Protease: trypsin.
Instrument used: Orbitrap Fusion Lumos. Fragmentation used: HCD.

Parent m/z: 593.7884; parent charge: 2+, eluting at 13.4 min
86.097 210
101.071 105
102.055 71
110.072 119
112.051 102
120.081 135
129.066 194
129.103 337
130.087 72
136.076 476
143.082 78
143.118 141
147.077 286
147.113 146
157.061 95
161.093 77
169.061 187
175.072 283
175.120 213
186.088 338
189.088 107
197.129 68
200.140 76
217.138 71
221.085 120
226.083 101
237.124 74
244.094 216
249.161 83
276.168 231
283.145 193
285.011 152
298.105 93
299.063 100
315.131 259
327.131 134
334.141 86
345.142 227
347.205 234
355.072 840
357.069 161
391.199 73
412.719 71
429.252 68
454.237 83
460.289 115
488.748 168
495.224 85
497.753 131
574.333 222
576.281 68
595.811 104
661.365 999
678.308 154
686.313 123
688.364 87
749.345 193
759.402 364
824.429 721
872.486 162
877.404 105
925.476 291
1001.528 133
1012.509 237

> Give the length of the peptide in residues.
11 residues.

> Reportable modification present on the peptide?
Modifications to report: none.

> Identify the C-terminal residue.
Arginine, i.e. R.

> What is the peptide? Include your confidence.
SSSTYSNLATR
How sure: firm, 99%

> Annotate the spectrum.
661.365: y6, 824.429: y7, 136.076: imm. Y, 925.476: y8, 147.077: a2, 175.072: b2, 1012.509: y9, 347.205: y3, 276.168: y2, 345.142: b4-H2O, 574.333: y5, 244.094: b3-H2O, 175.120: y1, 86.097: imm. L/I, 497.753: y9-H2O(2+), 460.289: y4, 189.088: ST internal, 157.061: b2-H2O, 454.237: y8-H2O(2+), 161.093: ST-CO internal, 412.719: y7(2+)

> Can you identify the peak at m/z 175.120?
The ion y1 accounts for m/z 175.120: the last residue (R), charge 1+.

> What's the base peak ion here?
The annotation at m/z 661.365 is y6, which stands for the last 6 residues (SNLATR), charge 1+.

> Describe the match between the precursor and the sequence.
The m/z calculates to 593.7886, so the error is -0.3 ppm.

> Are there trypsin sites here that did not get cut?
No site was missed.